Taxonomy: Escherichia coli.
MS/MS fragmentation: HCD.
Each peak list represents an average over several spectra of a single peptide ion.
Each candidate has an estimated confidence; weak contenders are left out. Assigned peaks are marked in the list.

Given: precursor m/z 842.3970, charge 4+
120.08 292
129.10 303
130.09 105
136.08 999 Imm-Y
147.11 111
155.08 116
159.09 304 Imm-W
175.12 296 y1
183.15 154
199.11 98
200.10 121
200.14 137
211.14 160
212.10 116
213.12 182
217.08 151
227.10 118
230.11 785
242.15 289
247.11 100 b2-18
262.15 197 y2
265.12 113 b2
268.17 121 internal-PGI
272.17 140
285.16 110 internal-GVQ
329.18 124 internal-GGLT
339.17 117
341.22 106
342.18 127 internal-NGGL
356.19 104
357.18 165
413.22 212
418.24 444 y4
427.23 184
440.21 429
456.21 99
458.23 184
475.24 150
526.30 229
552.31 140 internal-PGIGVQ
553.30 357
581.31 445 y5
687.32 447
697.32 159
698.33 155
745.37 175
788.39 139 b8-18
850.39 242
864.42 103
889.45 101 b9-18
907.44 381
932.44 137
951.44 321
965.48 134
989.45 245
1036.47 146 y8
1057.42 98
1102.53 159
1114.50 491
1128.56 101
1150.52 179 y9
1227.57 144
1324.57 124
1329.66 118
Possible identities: {"YTNGGLTVTPGIGVQWNSENQNEYYYGVSR": "90%"}
Formula: C149H216N40O50
Intensity explained: 30%
Bonds covered: 7 of 29
Protein match: MltA-interacting protein (mipA, P0A908)
Position in protein: 149-178
Protein's organism: Escherichia coli